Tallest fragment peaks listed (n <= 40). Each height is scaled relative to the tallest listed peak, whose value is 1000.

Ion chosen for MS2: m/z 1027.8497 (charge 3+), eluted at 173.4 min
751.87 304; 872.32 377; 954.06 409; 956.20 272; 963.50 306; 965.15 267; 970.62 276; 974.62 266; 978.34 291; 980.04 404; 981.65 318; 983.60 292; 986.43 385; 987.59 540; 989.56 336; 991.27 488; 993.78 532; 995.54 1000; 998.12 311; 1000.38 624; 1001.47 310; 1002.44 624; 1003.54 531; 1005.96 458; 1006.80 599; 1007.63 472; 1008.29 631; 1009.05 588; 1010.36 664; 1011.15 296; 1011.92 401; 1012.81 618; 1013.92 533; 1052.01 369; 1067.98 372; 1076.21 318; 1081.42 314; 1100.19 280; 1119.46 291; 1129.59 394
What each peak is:
  963.50 b(6)
  872.32 b(12)^2+
  954.06 b(13)^2+
  1119.46 b(16)^2+
Assignment: (tmt)-DYEPQTIC(cam)EHLQYLFALLQNSNR [90%]
PTMs: a TMT 6/10/11-plex tag on the N-terminus and carbamidomethylation on C8; Molecular formula: C134[13C]4H210N35[15N]O42S; Calculated mass: 3080.5229 Da; Precursor error: +1.4 ppm; Matched intensity: 8%; Bond coverage: 4 of 22; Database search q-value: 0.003; Protein: Ubiquitin carboxyl-terminal hydrolase 48 (USP48, Q86UV5); Position in protein: 138-160; Taxon: Homo sapiens

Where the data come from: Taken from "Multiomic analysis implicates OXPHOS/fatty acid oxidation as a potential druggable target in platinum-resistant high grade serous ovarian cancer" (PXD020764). The material is from Homo sapiens. Sample details: material: cells; health: high grade serous ovarian cancer; extract: acetyl-lysine peptide enrichment (acetylome); multiplexed conditions: cell line pairs (platinum-sensitive and resistant), carboplatin 8 h, 24 h or vehicle, plus bridge channel. Protease used: trypsin. Instrument: Orbitrap Fusion, CID. The fragment scans are low resolution (about ±0.5 m/z).